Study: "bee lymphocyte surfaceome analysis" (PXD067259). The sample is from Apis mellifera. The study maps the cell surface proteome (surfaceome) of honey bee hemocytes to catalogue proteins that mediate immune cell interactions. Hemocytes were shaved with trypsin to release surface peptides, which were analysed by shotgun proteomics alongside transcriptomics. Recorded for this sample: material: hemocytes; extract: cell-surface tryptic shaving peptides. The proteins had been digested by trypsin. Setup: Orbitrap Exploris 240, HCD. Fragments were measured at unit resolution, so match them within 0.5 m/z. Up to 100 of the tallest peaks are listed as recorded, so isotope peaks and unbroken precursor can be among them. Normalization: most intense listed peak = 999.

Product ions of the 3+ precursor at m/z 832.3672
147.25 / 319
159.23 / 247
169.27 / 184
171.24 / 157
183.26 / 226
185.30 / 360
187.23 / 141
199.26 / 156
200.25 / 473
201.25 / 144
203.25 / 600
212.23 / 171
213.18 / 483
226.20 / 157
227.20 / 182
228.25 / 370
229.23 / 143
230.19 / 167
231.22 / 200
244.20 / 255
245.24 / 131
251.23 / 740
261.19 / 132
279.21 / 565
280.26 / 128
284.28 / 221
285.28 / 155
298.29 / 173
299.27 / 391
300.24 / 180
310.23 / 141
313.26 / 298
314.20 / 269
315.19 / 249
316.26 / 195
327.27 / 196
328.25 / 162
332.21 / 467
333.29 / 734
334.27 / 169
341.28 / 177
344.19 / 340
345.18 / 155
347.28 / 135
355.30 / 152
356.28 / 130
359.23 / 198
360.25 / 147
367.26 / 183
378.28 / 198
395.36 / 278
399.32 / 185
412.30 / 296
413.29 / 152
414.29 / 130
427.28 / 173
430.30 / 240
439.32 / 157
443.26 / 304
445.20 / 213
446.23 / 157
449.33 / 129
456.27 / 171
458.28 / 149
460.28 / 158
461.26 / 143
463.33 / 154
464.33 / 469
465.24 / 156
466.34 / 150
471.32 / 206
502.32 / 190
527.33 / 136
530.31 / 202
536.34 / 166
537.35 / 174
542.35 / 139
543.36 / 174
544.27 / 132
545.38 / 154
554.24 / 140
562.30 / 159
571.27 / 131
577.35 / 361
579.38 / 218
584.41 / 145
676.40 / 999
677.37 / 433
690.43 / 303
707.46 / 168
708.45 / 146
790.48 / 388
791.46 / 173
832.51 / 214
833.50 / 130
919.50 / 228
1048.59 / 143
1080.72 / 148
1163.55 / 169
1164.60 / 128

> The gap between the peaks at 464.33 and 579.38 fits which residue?
A gap of 115.05 fits aspartate (D), residue mass 115.03.

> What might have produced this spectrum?
FMVQALVAQDNDDEENPDMWK
Estimated confidence: firm, 99%

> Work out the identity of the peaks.
147.25 is y1+ | 333.29 is y2+ | 464.33 is y3+ | 579.38 is y4+ | 676.40 is y5+ | 790.48 is y6+ | 919.50 is y7+ | 1048.59 is y8+ | 1163.55 is y9+ | 279.21 is b2+ | 378.28 is b3+ | 577.35 is b5+ | 690.43 is b6+ | 562.30 is y4-NH3+ | 261.19 is b2-H2O+ | 251.23 is a2+ | 159.23 is imm(W) | 465.24 is y3+ isotope | 677.37 is y5+ isotope | 791.46 is y6+ isotope | 1164.60 is y9+ isotope

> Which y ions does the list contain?
y1, y2, y3, y4, y5, y6, y7, y8 and y9.

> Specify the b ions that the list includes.
b2, b3, b5 and b6.

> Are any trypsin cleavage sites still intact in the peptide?
None.

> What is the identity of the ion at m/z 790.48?
The ion y6+ gives the peak at m/z 790.48; it corresponds to the last 6 residues (NPDMWK), charge 1+.